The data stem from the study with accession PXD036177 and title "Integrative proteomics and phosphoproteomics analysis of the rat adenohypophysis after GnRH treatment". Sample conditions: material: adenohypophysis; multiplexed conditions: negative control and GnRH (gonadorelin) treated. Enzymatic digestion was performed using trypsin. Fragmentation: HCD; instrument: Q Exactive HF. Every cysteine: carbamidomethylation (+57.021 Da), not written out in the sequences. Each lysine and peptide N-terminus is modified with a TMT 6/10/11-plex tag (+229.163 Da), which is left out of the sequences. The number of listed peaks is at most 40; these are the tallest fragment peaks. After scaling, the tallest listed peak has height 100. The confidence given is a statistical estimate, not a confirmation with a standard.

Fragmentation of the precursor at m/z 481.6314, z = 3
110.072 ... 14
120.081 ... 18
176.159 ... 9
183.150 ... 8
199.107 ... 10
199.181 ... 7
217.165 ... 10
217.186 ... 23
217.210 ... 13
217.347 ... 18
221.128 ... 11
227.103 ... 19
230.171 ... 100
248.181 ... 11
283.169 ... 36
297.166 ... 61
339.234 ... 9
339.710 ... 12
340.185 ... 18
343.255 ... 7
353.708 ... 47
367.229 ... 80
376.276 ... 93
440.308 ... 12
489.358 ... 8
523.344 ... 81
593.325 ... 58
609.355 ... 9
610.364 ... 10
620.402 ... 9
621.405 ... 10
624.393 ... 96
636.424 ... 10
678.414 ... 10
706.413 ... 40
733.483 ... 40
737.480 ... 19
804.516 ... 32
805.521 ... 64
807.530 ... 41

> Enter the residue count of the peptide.
8 residues in total.

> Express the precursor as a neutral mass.
It comes to 1441.872 Da, via (m/z − 1.00728) × 3.

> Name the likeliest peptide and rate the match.
1) HPELITFK (firm)

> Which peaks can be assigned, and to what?
376.276 = y1, 523.344 = y2, 624.393 = y3, 737.480 = y4, 367.229 = b1, 593.325 = b3, 297.166 = b3^2, 706.413 = b4, 353.708 = b4^2, 339.234 = a1, 678.414 = a4, 199.107 = internal PE-CO, 227.103 = internal PE, 340.185 = internal PEL, 110.072 = imm H, 120.081 = imm F, 230.171 = tag ion

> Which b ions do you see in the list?
b1, b3 and b4.

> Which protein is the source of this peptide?
TBC1 domain family member 23 (Tbc1d23, D4AAH9), residues 650 to 657 (shared; other genes: 1).

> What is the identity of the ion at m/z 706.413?
The m/z 706.413 peak is b4, meaning the first 4 residues (HPEL), charge 1+.

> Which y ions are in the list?
y1, y2, y3 and y4.